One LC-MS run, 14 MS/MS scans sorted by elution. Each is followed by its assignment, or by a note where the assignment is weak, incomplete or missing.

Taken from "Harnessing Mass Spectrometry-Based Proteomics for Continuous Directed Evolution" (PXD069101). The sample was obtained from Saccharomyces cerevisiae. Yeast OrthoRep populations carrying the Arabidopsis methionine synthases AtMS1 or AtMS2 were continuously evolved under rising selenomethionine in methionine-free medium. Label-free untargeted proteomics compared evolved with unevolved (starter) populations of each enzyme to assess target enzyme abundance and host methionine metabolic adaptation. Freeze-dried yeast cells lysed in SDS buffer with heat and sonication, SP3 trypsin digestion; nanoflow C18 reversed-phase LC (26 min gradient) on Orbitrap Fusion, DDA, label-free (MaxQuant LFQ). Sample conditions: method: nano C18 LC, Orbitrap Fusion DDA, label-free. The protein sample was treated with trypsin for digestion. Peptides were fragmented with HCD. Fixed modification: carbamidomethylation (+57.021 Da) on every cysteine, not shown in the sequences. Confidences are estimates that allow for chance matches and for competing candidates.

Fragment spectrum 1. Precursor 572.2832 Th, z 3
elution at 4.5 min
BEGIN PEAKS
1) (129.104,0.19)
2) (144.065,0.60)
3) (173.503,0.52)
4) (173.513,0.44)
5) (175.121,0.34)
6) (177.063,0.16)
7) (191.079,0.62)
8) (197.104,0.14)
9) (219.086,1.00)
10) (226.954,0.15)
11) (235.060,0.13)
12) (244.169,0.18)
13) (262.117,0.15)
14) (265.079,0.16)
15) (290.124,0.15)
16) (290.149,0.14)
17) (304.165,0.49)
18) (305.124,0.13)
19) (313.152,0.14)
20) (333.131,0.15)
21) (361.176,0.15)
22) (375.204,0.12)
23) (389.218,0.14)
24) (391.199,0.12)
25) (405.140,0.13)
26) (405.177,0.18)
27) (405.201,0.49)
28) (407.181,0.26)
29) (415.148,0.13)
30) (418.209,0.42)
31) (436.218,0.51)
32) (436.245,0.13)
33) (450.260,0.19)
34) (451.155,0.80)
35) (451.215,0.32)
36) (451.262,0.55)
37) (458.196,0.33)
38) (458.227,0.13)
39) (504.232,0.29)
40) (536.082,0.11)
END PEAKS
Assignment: no peptide assigned

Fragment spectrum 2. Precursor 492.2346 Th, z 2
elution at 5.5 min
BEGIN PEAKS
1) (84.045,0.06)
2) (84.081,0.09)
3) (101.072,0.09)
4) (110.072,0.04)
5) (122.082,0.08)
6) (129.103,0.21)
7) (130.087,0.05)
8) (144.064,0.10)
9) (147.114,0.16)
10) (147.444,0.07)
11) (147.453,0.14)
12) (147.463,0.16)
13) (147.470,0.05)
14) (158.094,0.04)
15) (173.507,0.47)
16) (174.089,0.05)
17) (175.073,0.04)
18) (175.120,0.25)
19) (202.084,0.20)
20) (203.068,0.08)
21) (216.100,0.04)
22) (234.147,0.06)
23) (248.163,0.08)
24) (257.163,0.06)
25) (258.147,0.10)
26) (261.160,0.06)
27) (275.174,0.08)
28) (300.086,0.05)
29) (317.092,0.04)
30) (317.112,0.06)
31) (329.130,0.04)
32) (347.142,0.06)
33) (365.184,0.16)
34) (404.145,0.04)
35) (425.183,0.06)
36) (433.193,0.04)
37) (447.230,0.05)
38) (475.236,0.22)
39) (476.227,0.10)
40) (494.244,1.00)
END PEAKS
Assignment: unknown

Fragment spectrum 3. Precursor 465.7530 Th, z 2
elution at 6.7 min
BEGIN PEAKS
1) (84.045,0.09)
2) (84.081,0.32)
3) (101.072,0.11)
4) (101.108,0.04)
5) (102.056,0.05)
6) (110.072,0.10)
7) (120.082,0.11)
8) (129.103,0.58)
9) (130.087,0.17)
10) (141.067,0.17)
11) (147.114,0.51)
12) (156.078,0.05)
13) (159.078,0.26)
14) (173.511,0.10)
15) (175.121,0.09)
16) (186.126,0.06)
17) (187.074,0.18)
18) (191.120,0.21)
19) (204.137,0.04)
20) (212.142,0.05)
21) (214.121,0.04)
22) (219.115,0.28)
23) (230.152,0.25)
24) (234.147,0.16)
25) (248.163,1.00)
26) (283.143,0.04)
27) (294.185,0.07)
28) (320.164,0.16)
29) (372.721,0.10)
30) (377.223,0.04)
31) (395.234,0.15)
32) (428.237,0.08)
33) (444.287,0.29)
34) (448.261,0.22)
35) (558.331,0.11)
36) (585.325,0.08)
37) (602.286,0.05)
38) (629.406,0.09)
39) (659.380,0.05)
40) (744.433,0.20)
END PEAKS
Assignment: KEPDQVSK (very low)
Explained peaks:
84.045,E-H2O immonium
84.081,K-NH3 immonium
101.072,Q immonium
101.108,a1
102.056,E immonium
129.103,y1-H2O
130.087,y1-NH3
147.114,y1
230.152,a2
234.147,y2

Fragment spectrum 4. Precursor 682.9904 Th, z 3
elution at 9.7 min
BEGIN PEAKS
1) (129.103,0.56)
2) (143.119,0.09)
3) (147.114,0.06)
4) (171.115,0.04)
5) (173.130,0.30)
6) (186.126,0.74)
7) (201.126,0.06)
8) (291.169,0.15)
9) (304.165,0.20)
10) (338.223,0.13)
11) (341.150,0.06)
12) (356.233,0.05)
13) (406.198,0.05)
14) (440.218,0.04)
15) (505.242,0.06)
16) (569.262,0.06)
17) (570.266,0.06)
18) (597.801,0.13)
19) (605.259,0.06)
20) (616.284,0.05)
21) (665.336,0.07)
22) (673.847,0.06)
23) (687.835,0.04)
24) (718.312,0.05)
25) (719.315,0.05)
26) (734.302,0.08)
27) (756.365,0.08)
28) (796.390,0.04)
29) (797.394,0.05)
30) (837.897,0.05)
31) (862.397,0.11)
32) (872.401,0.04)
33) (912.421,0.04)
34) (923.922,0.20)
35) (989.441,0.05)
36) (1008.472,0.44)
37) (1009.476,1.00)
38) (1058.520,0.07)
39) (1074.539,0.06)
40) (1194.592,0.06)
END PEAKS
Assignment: SIGDYHSTQPVKEGEDER (very high)
Molecular formula: C85H131N25O34
Precursor mass error: +9.9 ppm
Explained peaks:
173.130,a2
201.126,b2
304.165,y2
605.259,y5
616.284,y16+++
687.835,y12++
734.302,y6
756.365,y13++
837.897,y14++
862.397,y7
872.401,b16++
923.922,y16++
989.441,b9
1058.520,y9

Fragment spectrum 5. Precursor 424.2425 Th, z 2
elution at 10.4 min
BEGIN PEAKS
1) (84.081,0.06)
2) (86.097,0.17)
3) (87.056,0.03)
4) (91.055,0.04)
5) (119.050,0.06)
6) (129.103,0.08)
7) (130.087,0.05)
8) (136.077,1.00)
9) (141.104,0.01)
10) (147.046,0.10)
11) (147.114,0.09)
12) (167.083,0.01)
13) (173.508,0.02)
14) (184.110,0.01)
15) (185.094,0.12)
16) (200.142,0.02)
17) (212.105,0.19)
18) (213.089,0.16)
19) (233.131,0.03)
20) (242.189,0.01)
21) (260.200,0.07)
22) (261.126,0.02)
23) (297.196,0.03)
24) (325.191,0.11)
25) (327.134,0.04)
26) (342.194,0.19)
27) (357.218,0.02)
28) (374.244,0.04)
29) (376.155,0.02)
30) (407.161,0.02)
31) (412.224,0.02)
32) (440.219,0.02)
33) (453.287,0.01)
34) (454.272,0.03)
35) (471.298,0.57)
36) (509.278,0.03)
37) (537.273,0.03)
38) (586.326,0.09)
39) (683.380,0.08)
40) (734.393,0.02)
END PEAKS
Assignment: FLDPNIK selected as M+1 (high)
Molecular formula: C40H63N9O11
Explained peaks:
84.081,K-NH3 immonium
86.097,L/I immonium
87.056,N immonium
129.103,y1-H2O
130.087,y1-NH3
147.114,y1
242.189,y2-H2O
260.200,y2
325.191,int(PNI)
327.134,int(DPN)
357.218,y3-NH3
374.244,y3
440.219,int(LDPN)
453.287,y4-H2O
454.272,y4-NH3
471.298,y4
586.326,y5

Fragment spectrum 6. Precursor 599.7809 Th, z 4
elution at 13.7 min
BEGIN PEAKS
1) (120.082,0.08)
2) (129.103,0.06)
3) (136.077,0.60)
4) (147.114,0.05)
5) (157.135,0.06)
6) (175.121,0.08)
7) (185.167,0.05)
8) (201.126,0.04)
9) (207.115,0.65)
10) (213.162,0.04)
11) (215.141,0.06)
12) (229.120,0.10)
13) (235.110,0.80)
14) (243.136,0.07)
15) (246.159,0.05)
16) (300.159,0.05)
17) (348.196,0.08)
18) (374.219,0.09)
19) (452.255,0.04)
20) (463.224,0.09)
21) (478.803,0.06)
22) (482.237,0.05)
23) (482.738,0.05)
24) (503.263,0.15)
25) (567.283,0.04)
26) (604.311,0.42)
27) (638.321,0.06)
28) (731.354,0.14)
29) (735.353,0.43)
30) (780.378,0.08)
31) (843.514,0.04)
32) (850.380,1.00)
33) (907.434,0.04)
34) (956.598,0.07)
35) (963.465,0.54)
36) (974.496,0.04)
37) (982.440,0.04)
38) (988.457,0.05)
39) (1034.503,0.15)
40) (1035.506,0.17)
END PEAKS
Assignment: NQTIHVYKPDGCESEADFASK (low)
Explained peaks:
120.082,F immonium
129.103,y1-H2O
136.077,Y immonium
147.114,y1
452.255,y4
567.283,y5
638.321,y6

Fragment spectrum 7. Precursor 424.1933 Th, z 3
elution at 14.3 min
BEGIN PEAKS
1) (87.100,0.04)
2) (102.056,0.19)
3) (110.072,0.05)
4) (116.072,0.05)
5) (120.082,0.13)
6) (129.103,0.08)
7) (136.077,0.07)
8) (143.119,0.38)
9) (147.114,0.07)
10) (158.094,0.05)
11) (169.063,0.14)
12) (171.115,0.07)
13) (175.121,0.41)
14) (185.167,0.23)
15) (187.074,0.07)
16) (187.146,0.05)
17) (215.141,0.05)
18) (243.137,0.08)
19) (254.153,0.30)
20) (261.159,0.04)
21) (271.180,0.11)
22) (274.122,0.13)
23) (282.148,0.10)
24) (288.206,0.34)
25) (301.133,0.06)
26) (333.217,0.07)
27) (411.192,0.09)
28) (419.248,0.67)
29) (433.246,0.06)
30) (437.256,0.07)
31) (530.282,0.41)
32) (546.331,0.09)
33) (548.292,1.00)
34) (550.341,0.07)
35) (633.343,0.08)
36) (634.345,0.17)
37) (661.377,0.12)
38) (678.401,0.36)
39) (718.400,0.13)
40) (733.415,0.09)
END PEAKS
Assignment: no peptide assigned

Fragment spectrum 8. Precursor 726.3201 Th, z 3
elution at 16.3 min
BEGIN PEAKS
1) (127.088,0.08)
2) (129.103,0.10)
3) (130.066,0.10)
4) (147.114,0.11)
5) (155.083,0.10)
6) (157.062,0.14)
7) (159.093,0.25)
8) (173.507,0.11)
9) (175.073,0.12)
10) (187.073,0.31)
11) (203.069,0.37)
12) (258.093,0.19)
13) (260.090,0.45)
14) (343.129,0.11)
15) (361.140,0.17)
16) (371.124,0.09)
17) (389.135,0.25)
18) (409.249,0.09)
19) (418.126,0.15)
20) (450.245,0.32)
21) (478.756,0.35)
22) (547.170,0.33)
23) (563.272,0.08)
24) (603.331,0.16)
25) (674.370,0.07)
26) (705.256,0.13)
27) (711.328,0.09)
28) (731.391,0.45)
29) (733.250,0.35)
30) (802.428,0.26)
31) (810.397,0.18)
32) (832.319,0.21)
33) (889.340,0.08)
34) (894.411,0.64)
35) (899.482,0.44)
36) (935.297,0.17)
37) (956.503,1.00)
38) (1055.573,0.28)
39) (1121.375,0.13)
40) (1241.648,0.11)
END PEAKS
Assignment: none found

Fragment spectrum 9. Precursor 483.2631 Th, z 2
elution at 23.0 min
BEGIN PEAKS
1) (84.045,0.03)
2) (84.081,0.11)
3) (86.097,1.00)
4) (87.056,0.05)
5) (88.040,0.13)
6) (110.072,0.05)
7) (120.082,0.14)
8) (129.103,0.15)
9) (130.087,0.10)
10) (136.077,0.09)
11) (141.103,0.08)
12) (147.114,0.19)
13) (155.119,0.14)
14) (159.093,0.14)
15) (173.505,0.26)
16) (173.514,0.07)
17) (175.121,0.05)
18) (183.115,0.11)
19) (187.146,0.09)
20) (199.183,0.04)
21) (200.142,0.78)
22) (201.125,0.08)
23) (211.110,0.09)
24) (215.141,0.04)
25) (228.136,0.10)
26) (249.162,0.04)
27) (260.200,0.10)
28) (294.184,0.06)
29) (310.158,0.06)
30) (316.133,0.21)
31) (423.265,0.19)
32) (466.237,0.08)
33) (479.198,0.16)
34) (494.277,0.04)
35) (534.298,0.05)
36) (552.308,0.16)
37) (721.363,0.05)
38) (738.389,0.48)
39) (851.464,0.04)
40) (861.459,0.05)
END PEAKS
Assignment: NIWEYLK (very high)
Molecular formula: C47H68N10O12
Precursor mass error: +10.2 ppm
Explained peaks:
84.045,E-H2O immonium
84.081,K-NH3 immonium
86.097,L/I immonium
87.056,a1
129.103,y1-H2O
130.087,y1-NH3
136.077,Y immonium
147.114,y1
159.093,W immonium
200.142,a2
211.110,b2-NH3
228.136,b2
260.200,y2
316.133,int(WE)
423.265,y3
479.198,int(WEY)
534.298,y4-H2O
552.308,y4
721.363,y5-NH3
738.389,y5

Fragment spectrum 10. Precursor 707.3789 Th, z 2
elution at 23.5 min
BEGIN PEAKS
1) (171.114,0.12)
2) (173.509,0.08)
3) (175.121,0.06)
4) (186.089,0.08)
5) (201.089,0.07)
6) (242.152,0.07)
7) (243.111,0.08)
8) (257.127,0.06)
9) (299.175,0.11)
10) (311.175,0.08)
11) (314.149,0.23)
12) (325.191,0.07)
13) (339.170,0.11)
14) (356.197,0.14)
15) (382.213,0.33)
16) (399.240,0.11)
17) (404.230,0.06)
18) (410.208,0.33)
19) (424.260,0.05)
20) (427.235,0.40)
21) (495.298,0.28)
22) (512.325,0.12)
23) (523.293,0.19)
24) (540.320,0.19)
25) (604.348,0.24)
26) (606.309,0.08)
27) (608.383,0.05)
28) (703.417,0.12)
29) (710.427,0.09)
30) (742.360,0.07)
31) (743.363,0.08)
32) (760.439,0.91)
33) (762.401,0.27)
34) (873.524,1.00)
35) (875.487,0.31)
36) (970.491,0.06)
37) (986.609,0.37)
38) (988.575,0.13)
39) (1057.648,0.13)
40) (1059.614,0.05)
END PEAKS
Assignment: LGEEQFPDLIPR (high)
Molecular formula: C64H100N16O20
Precursor mass error: +9.4 ppm
Explained peaks:
171.114,b2
175.121,y1
710.427,y6

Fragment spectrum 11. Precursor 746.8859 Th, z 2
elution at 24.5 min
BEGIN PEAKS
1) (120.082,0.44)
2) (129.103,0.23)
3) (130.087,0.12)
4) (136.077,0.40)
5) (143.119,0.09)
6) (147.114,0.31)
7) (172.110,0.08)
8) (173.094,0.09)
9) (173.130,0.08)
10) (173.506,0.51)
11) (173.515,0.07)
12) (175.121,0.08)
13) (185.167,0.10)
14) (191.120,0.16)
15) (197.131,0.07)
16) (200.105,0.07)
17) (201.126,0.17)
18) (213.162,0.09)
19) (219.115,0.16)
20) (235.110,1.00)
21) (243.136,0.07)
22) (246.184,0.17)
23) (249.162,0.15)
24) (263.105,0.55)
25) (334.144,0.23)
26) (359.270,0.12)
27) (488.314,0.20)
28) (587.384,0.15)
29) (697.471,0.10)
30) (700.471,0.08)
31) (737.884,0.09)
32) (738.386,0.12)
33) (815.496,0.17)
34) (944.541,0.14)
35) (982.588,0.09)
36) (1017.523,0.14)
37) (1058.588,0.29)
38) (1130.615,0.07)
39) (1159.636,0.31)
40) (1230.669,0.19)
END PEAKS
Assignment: QAYIDDDVLEALK (low)
Explained peaks:
129.103,y1-H2O
130.087,y1-NH3
136.077,Y immonium
147.114,y1
172.110,a2
200.105,b2
737.884,precursor-H2O++
738.386,precursor-H2O++ 13C
1017.523,y9
1130.615,y10

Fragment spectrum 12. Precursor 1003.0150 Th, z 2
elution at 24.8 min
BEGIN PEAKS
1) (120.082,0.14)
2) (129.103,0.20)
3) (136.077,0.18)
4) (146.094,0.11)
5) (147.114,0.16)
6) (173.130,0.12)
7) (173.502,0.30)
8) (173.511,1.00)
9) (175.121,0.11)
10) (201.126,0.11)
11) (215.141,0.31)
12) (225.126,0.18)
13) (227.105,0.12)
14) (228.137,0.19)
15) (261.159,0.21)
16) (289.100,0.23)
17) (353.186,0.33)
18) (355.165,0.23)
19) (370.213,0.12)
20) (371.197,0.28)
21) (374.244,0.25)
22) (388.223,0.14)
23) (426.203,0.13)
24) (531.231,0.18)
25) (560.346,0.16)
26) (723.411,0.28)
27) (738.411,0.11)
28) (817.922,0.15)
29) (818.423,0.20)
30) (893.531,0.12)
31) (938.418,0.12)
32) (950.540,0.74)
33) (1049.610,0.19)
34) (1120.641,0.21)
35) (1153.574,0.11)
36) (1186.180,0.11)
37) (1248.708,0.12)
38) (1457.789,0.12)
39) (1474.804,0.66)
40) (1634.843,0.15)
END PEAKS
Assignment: unidentified

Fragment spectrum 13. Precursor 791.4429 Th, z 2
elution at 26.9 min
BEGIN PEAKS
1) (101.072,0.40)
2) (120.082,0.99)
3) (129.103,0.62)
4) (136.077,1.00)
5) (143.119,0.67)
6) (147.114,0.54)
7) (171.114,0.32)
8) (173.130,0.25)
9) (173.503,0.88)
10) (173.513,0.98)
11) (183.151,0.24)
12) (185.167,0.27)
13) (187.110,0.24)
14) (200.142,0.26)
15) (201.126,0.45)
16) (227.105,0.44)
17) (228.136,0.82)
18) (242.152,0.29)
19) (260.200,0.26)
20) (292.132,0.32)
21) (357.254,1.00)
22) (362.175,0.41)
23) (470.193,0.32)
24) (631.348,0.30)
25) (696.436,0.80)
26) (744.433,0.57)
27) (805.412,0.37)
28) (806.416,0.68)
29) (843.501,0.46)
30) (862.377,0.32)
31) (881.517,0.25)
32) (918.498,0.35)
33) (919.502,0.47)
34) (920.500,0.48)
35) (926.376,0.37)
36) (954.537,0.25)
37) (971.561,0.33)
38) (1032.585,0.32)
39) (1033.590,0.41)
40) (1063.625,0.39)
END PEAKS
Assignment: YQQVLNNILTTFK (low) or TYATLKEVEMRLK (very low)
Explained peaks for the first candidate:
101.072,Q immonium
120.082,F immonium
129.103,y1-H2O
136.077,Y immonium
147.114,y1
292.132,b2
1063.625,y9

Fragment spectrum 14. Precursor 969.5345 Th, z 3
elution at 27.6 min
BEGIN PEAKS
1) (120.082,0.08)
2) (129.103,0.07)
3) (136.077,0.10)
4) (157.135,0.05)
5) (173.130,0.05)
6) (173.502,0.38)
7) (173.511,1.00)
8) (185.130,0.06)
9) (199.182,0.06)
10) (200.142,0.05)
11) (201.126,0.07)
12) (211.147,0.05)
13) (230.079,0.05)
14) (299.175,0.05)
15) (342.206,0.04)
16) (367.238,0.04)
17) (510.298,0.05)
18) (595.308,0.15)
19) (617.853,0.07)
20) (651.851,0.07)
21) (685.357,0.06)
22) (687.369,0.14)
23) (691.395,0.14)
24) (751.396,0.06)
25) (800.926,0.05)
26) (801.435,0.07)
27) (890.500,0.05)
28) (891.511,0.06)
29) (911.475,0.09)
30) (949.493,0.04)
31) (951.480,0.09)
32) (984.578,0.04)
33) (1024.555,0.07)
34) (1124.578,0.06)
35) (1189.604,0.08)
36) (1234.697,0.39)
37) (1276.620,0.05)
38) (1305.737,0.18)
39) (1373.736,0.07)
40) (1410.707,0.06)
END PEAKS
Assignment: none found